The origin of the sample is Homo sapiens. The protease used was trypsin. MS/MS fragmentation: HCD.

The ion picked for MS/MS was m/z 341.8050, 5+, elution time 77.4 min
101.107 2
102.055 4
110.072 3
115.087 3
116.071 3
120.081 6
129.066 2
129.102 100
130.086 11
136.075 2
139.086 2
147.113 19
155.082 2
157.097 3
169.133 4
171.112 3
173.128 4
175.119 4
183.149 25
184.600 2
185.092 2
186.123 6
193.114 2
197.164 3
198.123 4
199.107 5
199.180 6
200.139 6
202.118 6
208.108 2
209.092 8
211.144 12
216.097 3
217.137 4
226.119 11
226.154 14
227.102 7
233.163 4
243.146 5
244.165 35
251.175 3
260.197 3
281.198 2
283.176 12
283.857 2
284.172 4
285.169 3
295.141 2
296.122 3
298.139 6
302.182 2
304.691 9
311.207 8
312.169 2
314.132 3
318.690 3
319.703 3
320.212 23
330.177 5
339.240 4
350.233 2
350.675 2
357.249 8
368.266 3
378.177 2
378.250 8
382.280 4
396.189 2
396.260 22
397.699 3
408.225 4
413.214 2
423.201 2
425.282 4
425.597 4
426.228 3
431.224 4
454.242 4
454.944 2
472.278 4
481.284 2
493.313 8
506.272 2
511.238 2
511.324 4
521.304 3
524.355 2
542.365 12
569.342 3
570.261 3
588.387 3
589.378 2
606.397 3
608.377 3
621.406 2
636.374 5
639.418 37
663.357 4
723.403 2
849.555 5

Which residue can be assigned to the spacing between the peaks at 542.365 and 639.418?
Measured gap 97.053 versus residue mass 97.053: a match to proline (P).

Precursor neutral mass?
In daltons, 1703.989, from (m/z − 1.00728) × 5.

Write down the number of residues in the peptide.
Residues: 16.

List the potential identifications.
TNKSPEAKPLPGKLPK
Match probability: 0.99

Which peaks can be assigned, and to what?
| m/z | ion |
|---|---|
| 101.107 | imm. K |
| 102.055 | imm. E |
| 129.102 | y1-18 |
| 130.086 | y1-17 |
| 147.113 | y1 |
| 216.097 | b2 |
| 226.154 | y2-18 |
| 244.165 | y2 |
| 283.176 | internal PGK |
| 283.857 | y8^3+ |
| 296.122 | internal SPE-18 |
| 298.139 | internal PEA |
| 314.132 | internal SPE |
| 320.212 | y6^2+ |
| 330.177 | internal NKS |
| 339.240 | y3-18 |
| 350.233 | y10^3+ |
| 357.249 | y3 |
| 396.260 | internal LPGK |
| 413.214 | b4-18 |
| 425.282 | y8^2+ |
| 425.597 | y12^3+ |
| 431.224 | b4 |
| 493.313 | internal PLPGK |
| 542.365 | y5 |
| 606.397 | internal PLPGKL |
| 636.374 | internal PEAKPL |
| 639.418 | y6 |
| 849.555 | y8 |

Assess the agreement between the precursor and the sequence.
The mass error is -2.8 ppm, as the calculated m/z is 341.8060.

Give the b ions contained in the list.
b2 and b4.

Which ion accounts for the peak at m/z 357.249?
m/z 357.249 is labelled y3, which refers to the last 3 residues (LPK), charge 1+.

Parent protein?
28S rRNA (cytosine(4447)-C(5))-methyltransferase (NOP2, P46087), residues 64 to 79.